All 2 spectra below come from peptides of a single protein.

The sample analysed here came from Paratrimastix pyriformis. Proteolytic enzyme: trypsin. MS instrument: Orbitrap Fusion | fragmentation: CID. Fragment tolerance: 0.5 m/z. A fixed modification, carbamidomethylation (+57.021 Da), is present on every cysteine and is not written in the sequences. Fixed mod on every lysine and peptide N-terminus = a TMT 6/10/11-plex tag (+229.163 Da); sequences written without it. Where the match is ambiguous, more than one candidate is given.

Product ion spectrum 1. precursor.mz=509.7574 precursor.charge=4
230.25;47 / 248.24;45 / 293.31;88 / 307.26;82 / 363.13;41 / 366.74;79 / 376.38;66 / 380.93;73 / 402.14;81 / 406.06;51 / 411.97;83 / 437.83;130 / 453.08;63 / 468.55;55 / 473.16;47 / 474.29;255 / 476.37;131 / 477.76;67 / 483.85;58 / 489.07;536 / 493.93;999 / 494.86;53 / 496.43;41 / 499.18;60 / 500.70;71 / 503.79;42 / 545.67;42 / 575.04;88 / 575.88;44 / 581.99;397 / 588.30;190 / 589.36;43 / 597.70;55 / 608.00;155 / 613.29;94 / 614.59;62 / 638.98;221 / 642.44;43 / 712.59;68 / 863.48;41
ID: VM[Oxidation]HFNPENPHWLNR (confidence 99%)
What each peak is:
- 307.26: b3++
- 363.13: y5++
- 402.14: y3
- 411.97: y6++
- 437.83: b5++
- 476.37: b2
- 581.99: y9++
- 588.30: y4
- 589.36: y4 isotope
- 608.00: b8++
- 613.29: b3
- 638.98: y10++
- 712.59: y11++

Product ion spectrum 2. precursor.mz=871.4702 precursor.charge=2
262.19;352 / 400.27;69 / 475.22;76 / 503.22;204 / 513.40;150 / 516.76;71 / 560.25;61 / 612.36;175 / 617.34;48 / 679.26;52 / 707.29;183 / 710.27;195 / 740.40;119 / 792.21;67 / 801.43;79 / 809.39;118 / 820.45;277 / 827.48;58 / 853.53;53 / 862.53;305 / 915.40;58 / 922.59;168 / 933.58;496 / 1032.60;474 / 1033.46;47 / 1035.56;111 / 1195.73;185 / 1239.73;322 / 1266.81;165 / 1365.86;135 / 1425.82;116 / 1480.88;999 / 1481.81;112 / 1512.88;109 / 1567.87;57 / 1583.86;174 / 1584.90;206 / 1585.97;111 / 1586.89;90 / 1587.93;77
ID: SGEGFLLVYAVDSR (confidence 99%)
What each peak is:
- 262.19: y2
- 475.22: a3
- 503.22: b3
- 560.25: b4
- 679.26: a5
- 707.29: b5
- 710.27: y6
- 809.39: y7
- 820.45: b6
- 862.53: prec-H2O++
- 922.59: y8
- 933.58: b7
- 1032.60: b8
- 1033.46: b8 isotope
- 1035.56: y9
- 1195.73: b9
- 1239.73: y11
- 1266.81: b10
- 1365.86: b11
- 1425.82: y13
- 1480.88: b12
- 1481.81: b12 isotope
- 1567.87: b13

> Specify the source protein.
transketolase (PAPYR_458, A0ABQ8UYJ8).

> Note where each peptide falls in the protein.
SGEGFLLVYAVDSR (44-57), VMHFNPENPHWLNR (218-231).

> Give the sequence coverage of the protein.
Of the 854 residues in the protein, the peptides cover 28, or 3%.